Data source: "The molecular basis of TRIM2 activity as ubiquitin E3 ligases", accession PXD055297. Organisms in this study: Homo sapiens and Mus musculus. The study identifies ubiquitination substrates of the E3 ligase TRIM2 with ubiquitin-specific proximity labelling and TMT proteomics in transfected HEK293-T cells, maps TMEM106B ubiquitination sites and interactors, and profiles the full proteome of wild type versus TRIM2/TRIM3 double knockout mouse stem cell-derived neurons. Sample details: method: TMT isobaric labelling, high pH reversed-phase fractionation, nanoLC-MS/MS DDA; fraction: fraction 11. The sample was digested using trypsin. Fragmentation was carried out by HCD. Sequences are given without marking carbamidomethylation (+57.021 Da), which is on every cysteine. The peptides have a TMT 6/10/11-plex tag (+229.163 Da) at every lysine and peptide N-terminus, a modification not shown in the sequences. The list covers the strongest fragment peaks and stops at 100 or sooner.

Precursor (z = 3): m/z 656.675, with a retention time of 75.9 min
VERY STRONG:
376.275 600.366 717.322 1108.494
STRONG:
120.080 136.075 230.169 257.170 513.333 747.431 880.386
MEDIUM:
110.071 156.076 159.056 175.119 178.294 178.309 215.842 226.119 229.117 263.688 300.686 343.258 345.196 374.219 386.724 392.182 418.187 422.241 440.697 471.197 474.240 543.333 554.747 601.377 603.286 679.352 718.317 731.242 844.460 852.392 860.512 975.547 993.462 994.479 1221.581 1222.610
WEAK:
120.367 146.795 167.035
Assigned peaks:
immonium H 110.071
immonium F 120.080
immonium Y 136.075
LD internal 229.117
intact tag 230.169
y2(2+) 257.170
y3(2+) 300.686
b1 345.196
y4(2+) 374.219
y1 376.275
YLD internal 392.182
b2 474.240
y2 513.333
y3 600.366
b3 603.286
b4 717.322
y4 747.431
a5 852.392
y5 860.512
b5 880.386
y6 975.547
b6 993.462
b7 1108.494
b8 1221.581
Interpretation: DEENYLDLFSHK (0.99)
Share of listed intensity explained: 79%; Bonds covered: 11 of 11; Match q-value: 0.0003; Neutral mass: 1967.003 Da